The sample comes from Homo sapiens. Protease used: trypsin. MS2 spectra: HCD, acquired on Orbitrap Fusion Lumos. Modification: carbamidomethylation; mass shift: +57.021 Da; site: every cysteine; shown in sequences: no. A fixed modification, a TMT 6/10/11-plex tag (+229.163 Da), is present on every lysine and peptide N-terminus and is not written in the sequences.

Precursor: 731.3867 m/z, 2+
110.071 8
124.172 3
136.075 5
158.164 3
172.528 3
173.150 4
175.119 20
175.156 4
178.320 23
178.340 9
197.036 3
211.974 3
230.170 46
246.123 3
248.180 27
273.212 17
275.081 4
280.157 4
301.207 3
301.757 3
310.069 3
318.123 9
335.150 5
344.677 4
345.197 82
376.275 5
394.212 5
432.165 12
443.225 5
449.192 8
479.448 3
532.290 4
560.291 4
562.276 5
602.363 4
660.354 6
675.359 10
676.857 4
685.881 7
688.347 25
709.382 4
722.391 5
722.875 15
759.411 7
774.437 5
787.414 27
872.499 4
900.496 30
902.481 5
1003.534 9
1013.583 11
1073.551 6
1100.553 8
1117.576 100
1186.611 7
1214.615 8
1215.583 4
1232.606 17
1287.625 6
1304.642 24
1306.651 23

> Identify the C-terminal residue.
Arginine, symbol R.

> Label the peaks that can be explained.
175.119 is y1, 230.170 is tag ion, 275.081 is internal-NC, 318.123 is y2-NH3, 335.150 is y2, 345.197 is b1, 432.165 is y3-NH3, 443.225 is internal-NTQV, 449.192 is y3, 532.290 is a3, 560.291 is b3, 562.276 is y4, 660.354 is a4, 675.359 is y5, 688.347 is b4, 722.875 is precursor-NH3^2, 787.414 is b5, 872.499 is a6, 900.496 is b6, 902.481 is y7, 1003.534 is y8, 1013.583 is b7, 1100.553 is y9-NH3, 1117.576 is y9

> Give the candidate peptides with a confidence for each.
N(deam)NTQVLINCR (very strong, 99%)

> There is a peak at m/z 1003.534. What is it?
Peak m/z 1003.534 -> y8: the last 8 residues (TQVLINCR), charge 1+.